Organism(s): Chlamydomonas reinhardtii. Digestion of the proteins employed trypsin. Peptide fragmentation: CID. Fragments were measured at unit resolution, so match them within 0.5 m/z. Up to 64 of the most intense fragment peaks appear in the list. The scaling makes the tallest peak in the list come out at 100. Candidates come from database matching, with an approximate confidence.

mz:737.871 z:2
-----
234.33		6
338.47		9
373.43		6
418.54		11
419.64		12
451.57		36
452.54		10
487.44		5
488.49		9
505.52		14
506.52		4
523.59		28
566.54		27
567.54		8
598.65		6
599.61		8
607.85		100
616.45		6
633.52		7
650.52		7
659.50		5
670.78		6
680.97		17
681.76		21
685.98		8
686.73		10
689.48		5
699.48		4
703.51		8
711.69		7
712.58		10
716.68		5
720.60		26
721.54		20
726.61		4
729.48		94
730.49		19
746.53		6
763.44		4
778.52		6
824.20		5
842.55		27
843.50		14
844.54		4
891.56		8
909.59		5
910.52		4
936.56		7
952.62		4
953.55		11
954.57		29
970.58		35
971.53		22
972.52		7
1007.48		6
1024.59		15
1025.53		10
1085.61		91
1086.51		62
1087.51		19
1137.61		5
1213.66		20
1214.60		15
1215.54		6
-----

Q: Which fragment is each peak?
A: 338.47 = y2, 451.57 = y3, 566.54 = y4, 729.48 = y5, 842.55 = y6, 970.58 = y7, 1085.61 = y8, 1213.66 = y9, 680.97 = y10++, 505.52 = b4, 633.52 = b5, 746.53 = b6, 909.59 = b7, 1024.59 = b8, 1137.61 = b9, 952.62 = y7-H2O, 953.55 = y7-NH3, 373.43 = b3-NH3, 487.44 = b4-H2O, 616.45 = b5-NH3, 891.56 = b7-H2O, 1007.48 = b8-NH3, 234.33 = a2, 452.54 = y3 isotope, 506.52 = b4 isotope, 567.54 = y4 isotope, 730.49 = y5 isotope, 843.50 = y6 isotope, 971.53 = y7 isotope, 1025.53 = b8 isotope, 1086.51 = y8 isotope, 1214.60 = y9 isotope

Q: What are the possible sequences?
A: NFKDQIYDIYR
Posterior probability: 0.99

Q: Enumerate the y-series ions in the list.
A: y2, y3, y4, y5, y6, y7, y8, y9 and y10.

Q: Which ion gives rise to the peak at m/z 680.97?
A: The peak at m/z 680.97 comes from y10++, that is, the last 10 residues (FKDQIYDIYR), charge 2+.